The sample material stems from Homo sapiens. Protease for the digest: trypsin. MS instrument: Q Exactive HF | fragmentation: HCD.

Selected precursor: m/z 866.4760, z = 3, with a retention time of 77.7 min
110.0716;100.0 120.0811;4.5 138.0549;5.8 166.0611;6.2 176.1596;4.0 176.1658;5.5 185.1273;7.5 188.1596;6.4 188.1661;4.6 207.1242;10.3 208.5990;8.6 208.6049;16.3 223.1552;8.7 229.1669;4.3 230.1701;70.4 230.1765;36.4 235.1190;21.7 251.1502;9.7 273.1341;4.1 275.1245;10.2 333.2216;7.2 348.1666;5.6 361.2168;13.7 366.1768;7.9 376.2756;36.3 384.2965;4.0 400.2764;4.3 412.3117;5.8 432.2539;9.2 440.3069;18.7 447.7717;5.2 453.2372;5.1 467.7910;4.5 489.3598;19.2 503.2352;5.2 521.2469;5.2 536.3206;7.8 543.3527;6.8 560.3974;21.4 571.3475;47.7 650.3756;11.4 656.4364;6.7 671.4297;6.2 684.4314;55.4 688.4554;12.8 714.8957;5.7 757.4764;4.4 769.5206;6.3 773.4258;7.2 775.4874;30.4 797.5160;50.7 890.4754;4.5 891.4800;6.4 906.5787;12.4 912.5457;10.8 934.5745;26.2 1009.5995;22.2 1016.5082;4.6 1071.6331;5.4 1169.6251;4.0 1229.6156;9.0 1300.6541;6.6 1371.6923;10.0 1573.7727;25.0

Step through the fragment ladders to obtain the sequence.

With m/z 866.4760 and charge 3+, the precursor has a neutral mass of 2596.406 Da.

From the C-terminus, the y series, with water plus one proton (19.018) as its origin:
y1 376.2756: +357.2578 = K(+229.16)
y2 489.3598: +113.0842 = L/I
y3 560.3974: +71.0376 = A
y4 688.4554: +128.0580 = Q
y5 775.4874: +87.0320 = S
y6 912.5457: +137.0583 = H
y7 1009.5995: +97.0538 = P
y8 1169.6251: +160.0256 = C(+57.02)
Interval from the last y ion to the full peptide (MH+): 1427.79 = a stretch of undetermined residues

The b ions, taken from the N-terminus, build up from a proton (1.007):
b2 440.3069: +439.2996 = possibly L/I + P, after taking off the terminal +229.16
b3 571.3475: +131.0406 = M
b4 684.4314: +113.0839 = L/I
b5 797.5160: +113.0846 = L/I
b6 934.5745: +137.0585 = H
b7 1071.6331: +137.0586 = H

The complement of y 1169.6251 lies 357.16 from b 1071.6331: a stretch of undetermined residues

From these steps alone: (439.2996 Da)MLLHH(357.16 Da)C[+57.0215]PHSQALK[+229.1629]. L = Leu or Ile.

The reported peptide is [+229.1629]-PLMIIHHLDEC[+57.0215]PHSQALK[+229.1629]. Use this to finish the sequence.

- [+229.1629]-PL: calculated 439.300, observed 439.2996
- LDE: calculated 357.154, observed 357.16
Calculated mass 2596.402 Da; observed 2596.406 Da.

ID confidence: almost certain
Peak identities:
| m/z | ion |
|---|---|
| 110.0716 | Imm-H |
| 230.1701 | intact tag |
| 684.4314 | b4+ |
| 797.5160 | b5+ |
| 571.3475 | b3+ |
| 376.2756 | y1+ |
| 775.4874 | y5+ |
| 934.5745 | b6+ |
| 1009.5995 | y7+ |
| 235.1190 | internal-PH |
| 560.3974 | y3+ |
| 489.3598 | y2+ |
| 440.3069 | b2+ |
| 688.4554 | y4+ |
| 906.5787 | a6+ |
| 650.3756 | b9++ |
| 912.5457 | y6+ |
| 207.1242 | internal-PH-CO |
| 275.1245 | internal-HH |
| 251.1502 | internal-IH |
| 223.1552 | internal-IH-CO |
| 366.1768 | internal-HLD |
| 536.3206 | b7++ |
| 185.1273 | internal-AL |
| 543.3527 | a3+ |
| 656.4364 | a4+ |
| 769.5206 | a5+ |
| 671.4297 | y4-NH3+ |
| 412.3117 | a2+ |
| 714.8957 | b10++ |
| 1071.6331 | b7+ |
| 447.7717 | y6-H2O++ |
| 503.2352 | internal-HHLD |
| 521.2469 | internal-PHSQA |
| 467.7910 | b6++ |
| 757.4764 | y5-H2O+ |
| 1169.6251 | y8+ |